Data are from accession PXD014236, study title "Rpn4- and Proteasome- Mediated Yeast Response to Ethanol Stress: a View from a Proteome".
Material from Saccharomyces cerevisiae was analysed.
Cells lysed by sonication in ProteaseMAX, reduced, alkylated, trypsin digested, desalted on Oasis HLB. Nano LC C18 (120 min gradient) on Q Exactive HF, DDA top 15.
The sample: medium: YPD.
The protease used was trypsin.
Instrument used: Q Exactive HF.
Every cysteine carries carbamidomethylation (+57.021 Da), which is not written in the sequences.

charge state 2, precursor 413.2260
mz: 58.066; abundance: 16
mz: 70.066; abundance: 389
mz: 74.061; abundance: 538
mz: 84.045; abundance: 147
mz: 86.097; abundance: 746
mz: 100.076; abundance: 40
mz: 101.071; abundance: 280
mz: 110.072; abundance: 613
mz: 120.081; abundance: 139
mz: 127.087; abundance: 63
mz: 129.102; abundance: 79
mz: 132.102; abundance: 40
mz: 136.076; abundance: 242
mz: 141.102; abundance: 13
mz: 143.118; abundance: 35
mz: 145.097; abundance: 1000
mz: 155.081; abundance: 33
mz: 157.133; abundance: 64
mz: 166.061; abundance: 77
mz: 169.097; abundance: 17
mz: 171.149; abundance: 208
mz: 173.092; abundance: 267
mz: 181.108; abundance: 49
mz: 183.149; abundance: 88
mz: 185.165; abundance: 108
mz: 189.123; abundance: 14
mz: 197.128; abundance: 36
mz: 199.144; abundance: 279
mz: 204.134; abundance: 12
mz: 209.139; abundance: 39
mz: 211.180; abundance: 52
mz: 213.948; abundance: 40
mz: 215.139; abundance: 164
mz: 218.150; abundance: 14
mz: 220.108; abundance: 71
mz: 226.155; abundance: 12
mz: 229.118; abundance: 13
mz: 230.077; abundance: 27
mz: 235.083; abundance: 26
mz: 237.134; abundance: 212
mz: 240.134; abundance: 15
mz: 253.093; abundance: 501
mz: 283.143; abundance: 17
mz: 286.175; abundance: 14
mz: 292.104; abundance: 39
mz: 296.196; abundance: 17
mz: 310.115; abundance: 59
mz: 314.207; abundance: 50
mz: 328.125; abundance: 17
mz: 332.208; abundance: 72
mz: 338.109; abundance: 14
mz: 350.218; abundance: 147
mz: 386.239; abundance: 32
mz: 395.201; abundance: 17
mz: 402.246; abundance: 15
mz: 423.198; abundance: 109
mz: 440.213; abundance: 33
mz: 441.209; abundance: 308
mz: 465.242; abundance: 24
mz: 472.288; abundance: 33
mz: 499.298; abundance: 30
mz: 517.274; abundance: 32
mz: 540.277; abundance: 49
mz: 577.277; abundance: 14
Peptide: TALVHDGL
How sure: weak
Precursor neutral mass: 824.437 Da
What each peak is:
mz: 58.066; abundance: 16; assignment: ?
mz: 70.066; abundance: 389; assignment: ?
mz: 74.061; abundance: 538; assignment: a1
mz: 84.045; abundance: 147; assignment: ?
mz: 86.097; abundance: 746; assignment: immonium L/I
mz: 100.076; abundance: 40; assignment: ?
mz: 101.071; abundance: 280; assignment: ?
mz: 110.072; abundance: 613; assignment: immonium H
mz: 120.081; abundance: 139; assignment: ?
mz: 127.087; abundance: 63; assignment: ?
mz: 129.102; abundance: 79; assignment: ?
mz: 132.102; abundance: 40; assignment: y1
mz: 136.076; abundance: 242; assignment: ?
mz: 141.102; abundance: 13; assignment: ?
mz: 143.118; abundance: 35; assignment: ?
mz: 145.097; abundance: 1000; assignment: a2
mz: 155.081; abundance: 33; assignment: b2-H2O
mz: 157.133; abundance: 64; assignment: ?
mz: 166.061; abundance: 77; assignment: ?
mz: 169.097; abundance: 17; assignment: ?
mz: 171.149; abundance: 208; assignment: ?
mz: 173.092; abundance: 267; assignment: b2
mz: 181.108; abundance: 49; assignment: ?
mz: 183.149; abundance: 88; assignment: ?
mz: 185.165; abundance: 108; assignment: ?
mz: 189.123; abundance: 14; assignment: y2
mz: 197.128; abundance: 36; assignment: ?
mz: 199.144; abundance: 279; assignment: ?
mz: 204.134; abundance: 12; assignment: ?
mz: 209.139; abundance: 39; assignment: int(VH-CO)
mz: 211.180; abundance: 52; assignment: ?
mz: 213.948; abundance: 40; assignment: ?
mz: 215.139; abundance: 164; assignment: ?
mz: 218.150; abundance: 14; assignment: ?
mz: 220.108; abundance: 71; assignment: ?
mz: 226.155; abundance: 12; assignment: ?
mz: 229.118; abundance: 13; assignment: ?
mz: 230.077; abundance: 27; assignment: ?
mz: 235.083; abundance: 26; assignment: ?
mz: 237.134; abundance: 212; assignment: int(VH)
mz: 240.134; abundance: 15; assignment: ?
mz: 253.093; abundance: 501; assignment: int(HD)
mz: 283.143; abundance: 17; assignment: ?
mz: 286.175; abundance: 14; assignment: b3
mz: 292.104; abundance: 39; assignment: ?
mz: 296.196; abundance: 17; assignment: ?
mz: 310.115; abundance: 59; assignment: int(HDG)
mz: 314.207; abundance: 50; assignment: ?
mz: 328.125; abundance: 17; assignment: ?
mz: 332.208; abundance: 72; assignment: ?
mz: 338.109; abundance: 14; assignment: ?
mz: 350.218; abundance: 147; assignment: int(LVH)
mz: 386.239; abundance: 32; assignment: ?
mz: 395.201; abundance: 17; assignment: ?
mz: 402.246; abundance: 15; assignment: ?
mz: 423.198; abundance: 109; assignment: y4-H2O
mz: 440.213; abundance: 33; assignment: ?
mz: 441.209; abundance: 308; assignment: y4
mz: 465.242; abundance: 24; assignment: int(LVHD)
mz: 472.288; abundance: 33; assignment: ?
mz: 499.298; abundance: 30; assignment: ?
mz: 517.274; abundance: 32; assignment: ?
mz: 540.277; abundance: 49; assignment: y5
mz: 577.277; abundance: 14; assignment: ?